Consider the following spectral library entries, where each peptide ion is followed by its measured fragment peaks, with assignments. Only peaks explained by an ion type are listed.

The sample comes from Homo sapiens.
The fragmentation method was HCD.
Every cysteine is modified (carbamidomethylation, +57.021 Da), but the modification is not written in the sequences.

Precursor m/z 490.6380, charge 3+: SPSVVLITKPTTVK
129.103: 1.00 y1-H2O+
130.087: 0.32 y1-NH3+
147.114: 0.28 y1+
157.098: 0.60 a2+
159.114: 0.27 SV-CO internal
173.129: 0.10 TV-CO internal
185.093: 0.42 b2+
185.166: 0.20 VL-CO internal
187.109: 0.34 SV internal
201.124: 0.13 TV internal
213.161: 0.17 VL internal
215.140: 0.34 IT internal
254.114: 0.11 b3-H2O+
266.151: 0.13 PSV-H2O internal
284.162: 0.12 PSV internal
286.178: 0.38 SVV internal
383.231: 0.11 PSVV internal
444.282: 0.11 y8++
461.626: 0.14 y13+++
496.314: 0.11 PSVVL internal
500.823: 0.17 y9++
527.321: 0.16 y5-H2O+
545.333: 0.78 y5+
550.363: 0.20 y10++
643.411: 0.20 y12++
673.425: 0.24 y6+
774.474: 0.52 y7+
887.557: 0.36 y8+
1000.644: 0.31 y9+
Confidence in the match: 99%

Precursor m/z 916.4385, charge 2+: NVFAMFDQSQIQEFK
129.102: 0.19 y1-H2O+
130.087: 0.11 y1-NH3+
147.113: 0.25 y1+
186.124: 1.00 a2+
214.118: 0.68 b2+
219.113: 0.19 FA internal
242.150: 0.20 QI internal
294.181: 0.24 y2+
350.153: 0.12 FAM internal
361.187: 0.80 b3+
405.212: 0.14 y3-H2O+
432.224: 0.52 b4+
534.256: 0.19 y4-NH3+
551.282: 0.38 y4+
664.367: 0.25 y5+
879.458: 0.22 y7+
990.481: 0.17 y8-NH3+
1007.521: 0.22 y8+
1122.544: 0.55 y9+
1269.612: 0.61 y10+
1400.651: 0.38 y11+
1471.698: 0.31 y12+
Confidence in the match: 99%

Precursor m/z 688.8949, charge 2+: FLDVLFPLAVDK
120.081: 1.00 imm(F)
147.113: 0.04 y1+
233.165: 0.78 a2+
261.160: 0.36 b2+
262.139: 0.08 y2+
282.180: 0.14 PLA internal
328.187: 0.16 LDV internal
361.207: 0.07 y3+
376.186: 0.59 b3+
381.250: 0.09 PLAV internal
432.247: 0.11 y4+
447.259: 0.18 a4+
475.254: 0.15 b4+
496.276: 0.10 PLAVD internal
642.382: 0.63 y6+
717.390: 0.03 b6-H2O+
789.450: 0.47 y7+
902.532: 0.34 y8+
1001.596: 0.09 y9+
1116.628: 0.34 y10+
Confidence in the match: 99%

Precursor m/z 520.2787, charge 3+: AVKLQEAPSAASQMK
129.102: 0.19 y1-H2O+
143.118: 0.31 a2+
157.097: 0.09 PS-CO internal
171.112: 0.12 b2+
185.092: 0.09 PS internal
242.149: 0.07 LQ internal
278.152: 0.09 y2+
329.145: 0.08 QEA internal
335.199: 0.09 b6++
370.244: 0.06 KLQ internal
410.202: 0.71 y8++
442.227: 0.07 LQEA internal
493.242: 0.24 y4+
499.286: 0.19 KLQE internal
540.352: 0.11 b5+
564.280: 0.30 y5+
635.316: 0.39 y6+
669.391: 0.41 b6+
694.864: 0.07 y13++
722.345: 0.71 y7+
740.427: 0.28 b7+
801.388: 0.17 y8-H2O+
819.400: 1.00 y8+
Confidence in the match: 99%

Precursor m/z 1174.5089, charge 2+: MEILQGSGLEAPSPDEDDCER
175.119: 0.06 y1+
261.090: 0.31 b2+
374.173: 0.27 b3+
464.191: 0.10 y3+
487.257: 0.08 b4+
579.221: 0.07 y4+
823.292: 0.07 y6+
1035.367: 0.22 y8+
1129.547: 0.07 b11+
1202.446: 0.06 y10-NH3+
1219.456: 1.00 y10+
1290.493: 0.28 y11+
1419.525: 0.18 y12+
1589.633: 0.10 y14+
1733.695: 0.23 y16+
Confidence in the match: 99%

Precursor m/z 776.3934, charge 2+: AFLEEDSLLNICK
120.081: 0.67 imm(F)
129.102: 0.13 y1-H2O+
130.087: 0.11 y1-NH3+
133.043: 0.08 imm(C(cam))
147.113: 0.17 y1+
191.118: 0.60 a2+
201.123: 0.10 SL internal
215.139: 0.22 LE-CO internal
219.113: 1.00 b2+
243.134: 0.35 LE internal
307.143: 0.45 y2+
332.197: 0.22 b3+
420.228: 0.16 y3+
534.271: 0.43 y4+
647.354: 0.31 y5+
760.438: 0.10 y6+
847.472: 0.26 y7+
962.509: 0.22 y8+
1091.541: 0.42 y9+
1202.567: 0.09 y10-H2O+
1203.565: 0.10 y10-NH3+
1220.587: 0.40 y10+
1333.678: 0.19 y11+
Confidence in the match: 99%